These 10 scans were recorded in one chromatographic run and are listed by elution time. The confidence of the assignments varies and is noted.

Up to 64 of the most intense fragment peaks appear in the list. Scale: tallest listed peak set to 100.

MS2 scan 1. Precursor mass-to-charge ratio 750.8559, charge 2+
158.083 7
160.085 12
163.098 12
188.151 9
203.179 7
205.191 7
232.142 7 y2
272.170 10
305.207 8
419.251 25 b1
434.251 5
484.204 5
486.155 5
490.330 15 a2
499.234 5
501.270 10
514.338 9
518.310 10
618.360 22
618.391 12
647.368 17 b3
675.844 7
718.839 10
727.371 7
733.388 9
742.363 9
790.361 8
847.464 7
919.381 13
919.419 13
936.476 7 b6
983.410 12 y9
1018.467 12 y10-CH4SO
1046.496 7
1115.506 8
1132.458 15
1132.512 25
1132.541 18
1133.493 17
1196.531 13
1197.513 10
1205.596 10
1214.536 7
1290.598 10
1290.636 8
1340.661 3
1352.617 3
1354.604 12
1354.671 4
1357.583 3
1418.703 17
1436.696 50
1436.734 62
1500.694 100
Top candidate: [iTRAQ8plex]-NVEAMSGM[Oxidation]EGR [moderate]; or [iTRAQ8plex]-NVEAM[Oxidation]SGMEGR [very low]
These differ only in where the modification sits.
Neutral mass: 1499.697 Da

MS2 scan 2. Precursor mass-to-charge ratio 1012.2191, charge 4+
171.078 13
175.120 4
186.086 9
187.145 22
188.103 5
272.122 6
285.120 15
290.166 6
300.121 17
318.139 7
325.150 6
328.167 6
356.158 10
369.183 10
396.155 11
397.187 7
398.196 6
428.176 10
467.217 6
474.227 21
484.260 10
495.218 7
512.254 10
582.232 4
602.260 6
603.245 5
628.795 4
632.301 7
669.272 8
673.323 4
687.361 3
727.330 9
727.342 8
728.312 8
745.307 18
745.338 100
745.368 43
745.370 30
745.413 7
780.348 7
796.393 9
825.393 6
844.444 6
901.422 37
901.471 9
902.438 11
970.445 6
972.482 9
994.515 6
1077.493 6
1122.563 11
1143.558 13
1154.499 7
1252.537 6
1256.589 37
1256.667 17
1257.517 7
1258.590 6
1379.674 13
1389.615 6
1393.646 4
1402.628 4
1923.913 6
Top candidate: unidentified
Neutral mass: 4044.847 Da

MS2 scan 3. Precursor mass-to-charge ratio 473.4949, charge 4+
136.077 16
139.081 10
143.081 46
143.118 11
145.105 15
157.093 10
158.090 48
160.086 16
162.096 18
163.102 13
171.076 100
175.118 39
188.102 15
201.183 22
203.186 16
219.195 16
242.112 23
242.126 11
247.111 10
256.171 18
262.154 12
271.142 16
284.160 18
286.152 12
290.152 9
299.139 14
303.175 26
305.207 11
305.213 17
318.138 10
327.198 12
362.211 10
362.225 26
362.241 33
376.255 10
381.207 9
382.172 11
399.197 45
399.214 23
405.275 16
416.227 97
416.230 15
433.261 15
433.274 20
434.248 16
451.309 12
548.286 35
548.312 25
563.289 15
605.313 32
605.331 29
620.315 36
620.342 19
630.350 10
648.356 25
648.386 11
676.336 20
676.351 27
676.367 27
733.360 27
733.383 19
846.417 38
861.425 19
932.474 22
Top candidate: not identified
Neutral mass: 1889.950 Da

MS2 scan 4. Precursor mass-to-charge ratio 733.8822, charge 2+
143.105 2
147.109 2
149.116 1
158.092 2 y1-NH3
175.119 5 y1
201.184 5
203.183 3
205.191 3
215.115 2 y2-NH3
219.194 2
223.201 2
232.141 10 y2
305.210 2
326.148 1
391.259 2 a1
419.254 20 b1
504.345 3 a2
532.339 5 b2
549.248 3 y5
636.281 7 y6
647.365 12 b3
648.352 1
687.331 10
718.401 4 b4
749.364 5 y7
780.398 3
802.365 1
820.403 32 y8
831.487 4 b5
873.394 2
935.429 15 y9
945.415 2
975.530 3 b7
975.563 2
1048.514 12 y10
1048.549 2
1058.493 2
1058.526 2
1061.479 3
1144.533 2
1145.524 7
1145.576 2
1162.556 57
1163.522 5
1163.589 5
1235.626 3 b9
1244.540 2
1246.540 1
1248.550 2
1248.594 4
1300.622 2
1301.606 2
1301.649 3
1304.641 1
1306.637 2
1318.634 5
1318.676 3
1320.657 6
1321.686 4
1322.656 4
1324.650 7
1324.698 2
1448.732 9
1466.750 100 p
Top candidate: [iTRAQ8plex]-NIDALSGMEGR [very high]
Formula: C53[13C]7H103N18[15N]O21S; Intensity explained: 57%; Bonds covered: 9 of 10; Neutral mass: 1465.750 Da

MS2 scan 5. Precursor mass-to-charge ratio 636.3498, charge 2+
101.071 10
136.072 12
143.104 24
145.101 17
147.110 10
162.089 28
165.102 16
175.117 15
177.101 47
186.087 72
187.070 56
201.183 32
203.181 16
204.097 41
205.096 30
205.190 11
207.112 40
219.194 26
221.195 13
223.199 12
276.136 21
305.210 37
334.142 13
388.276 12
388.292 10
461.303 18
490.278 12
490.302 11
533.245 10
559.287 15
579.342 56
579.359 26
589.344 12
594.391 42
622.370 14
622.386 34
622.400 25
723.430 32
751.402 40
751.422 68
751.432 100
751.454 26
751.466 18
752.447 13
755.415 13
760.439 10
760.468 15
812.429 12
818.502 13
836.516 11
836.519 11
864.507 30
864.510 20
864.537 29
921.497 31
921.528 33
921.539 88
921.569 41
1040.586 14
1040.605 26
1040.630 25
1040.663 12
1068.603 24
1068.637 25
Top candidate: no reliable match
Neutral mass: 1270.685 Da

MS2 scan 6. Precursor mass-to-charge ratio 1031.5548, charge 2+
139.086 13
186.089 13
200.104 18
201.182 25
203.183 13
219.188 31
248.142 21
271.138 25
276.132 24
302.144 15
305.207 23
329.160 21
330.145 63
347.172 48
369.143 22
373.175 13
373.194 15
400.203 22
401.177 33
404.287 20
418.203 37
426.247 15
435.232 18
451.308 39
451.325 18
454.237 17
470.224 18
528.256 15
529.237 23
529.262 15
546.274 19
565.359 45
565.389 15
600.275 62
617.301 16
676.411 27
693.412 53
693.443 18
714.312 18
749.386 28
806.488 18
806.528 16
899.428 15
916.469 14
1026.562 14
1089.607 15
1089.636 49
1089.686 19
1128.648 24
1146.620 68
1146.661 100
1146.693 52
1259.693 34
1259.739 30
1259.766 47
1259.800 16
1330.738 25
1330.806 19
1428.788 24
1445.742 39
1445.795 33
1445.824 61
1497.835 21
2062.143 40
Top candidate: not identified
Neutral mass: 2061.095 Da

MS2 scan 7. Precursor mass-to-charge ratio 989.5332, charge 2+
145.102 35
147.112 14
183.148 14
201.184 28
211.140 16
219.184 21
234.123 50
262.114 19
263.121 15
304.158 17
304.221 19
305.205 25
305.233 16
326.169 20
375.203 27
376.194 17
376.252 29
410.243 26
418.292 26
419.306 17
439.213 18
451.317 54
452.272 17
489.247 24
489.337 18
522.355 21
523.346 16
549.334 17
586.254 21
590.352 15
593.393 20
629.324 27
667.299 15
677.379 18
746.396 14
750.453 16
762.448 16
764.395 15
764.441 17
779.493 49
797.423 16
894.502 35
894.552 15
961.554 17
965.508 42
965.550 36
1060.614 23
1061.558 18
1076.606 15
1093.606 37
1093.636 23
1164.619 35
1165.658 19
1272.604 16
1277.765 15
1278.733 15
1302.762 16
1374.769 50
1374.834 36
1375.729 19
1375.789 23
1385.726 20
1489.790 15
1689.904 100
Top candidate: no confident match
Neutral mass: 1977.052 Da

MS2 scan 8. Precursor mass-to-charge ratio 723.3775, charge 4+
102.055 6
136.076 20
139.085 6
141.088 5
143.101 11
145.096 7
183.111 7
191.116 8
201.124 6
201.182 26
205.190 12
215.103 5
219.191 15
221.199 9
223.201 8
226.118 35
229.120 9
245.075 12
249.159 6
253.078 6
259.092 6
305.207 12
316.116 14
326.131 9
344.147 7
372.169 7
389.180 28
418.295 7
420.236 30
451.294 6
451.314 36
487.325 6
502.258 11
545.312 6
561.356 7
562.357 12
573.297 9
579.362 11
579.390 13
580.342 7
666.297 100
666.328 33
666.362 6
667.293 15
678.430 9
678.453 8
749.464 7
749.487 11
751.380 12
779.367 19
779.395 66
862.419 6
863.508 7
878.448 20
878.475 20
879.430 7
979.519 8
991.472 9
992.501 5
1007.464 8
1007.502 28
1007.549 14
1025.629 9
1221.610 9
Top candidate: no reliable match
Neutral mass: 2889.481 Da

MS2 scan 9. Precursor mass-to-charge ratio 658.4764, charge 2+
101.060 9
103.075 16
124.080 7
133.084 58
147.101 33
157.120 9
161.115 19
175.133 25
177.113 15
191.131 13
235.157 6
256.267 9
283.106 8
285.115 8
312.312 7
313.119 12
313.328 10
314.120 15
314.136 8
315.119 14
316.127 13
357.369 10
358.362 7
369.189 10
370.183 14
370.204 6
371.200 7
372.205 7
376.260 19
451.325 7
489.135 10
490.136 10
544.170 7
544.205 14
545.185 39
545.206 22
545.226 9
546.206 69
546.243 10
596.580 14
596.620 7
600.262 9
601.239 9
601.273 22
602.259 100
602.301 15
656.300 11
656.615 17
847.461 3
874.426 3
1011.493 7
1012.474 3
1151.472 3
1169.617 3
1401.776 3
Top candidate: no peptide assigned
Neutral mass: 1314.938 Da

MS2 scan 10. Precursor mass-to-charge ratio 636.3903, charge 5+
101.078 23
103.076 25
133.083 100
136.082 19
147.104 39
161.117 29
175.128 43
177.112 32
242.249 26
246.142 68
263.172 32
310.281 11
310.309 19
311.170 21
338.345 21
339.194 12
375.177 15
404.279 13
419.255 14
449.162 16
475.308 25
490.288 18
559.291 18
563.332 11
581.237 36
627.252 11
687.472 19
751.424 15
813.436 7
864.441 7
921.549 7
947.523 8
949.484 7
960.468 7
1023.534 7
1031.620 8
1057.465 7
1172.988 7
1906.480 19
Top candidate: unidentified
Neutral mass: 3176.915 Da

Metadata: The analysed material came from Felis catus. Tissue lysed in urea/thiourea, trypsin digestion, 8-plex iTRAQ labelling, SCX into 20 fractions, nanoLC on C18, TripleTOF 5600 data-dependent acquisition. Sample conditions: time: 7 days post-infection. Protease: trypsin. Acquisition was done on TripleTOF 5600.